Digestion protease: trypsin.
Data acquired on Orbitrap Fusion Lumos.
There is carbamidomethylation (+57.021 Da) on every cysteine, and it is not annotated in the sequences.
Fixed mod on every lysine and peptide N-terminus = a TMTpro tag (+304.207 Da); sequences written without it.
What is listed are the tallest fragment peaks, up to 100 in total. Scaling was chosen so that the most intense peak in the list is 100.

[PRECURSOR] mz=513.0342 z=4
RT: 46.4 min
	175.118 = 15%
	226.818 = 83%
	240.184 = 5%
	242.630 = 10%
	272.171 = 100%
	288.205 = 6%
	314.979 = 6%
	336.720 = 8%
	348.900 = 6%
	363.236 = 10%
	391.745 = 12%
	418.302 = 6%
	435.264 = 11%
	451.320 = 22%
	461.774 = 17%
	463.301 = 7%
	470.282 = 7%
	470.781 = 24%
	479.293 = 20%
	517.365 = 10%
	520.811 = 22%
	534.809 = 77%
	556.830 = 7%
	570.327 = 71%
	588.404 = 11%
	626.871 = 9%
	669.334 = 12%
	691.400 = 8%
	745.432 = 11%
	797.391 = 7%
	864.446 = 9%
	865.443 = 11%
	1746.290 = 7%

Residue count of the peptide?
17 amino acid residues.

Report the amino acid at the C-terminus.
The residue is arginine (R).

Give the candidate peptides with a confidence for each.
IVAHGSAQALQANPDPR - 99%

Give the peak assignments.
y1 (175.118), y2 (272.171), y4²⁺ (242.630), y6 (669.334), y7 (797.391), b1 (418.302), b2 (517.365), b3 (588.404), b4²⁺ (363.236), b5²⁺ (391.745), b6²⁺ (435.264), b7²⁺ (470.781), b8²⁺ (534.809), b9²⁺ (570.327), b10²⁺ (626.871), b7-H2O²⁺ (461.774)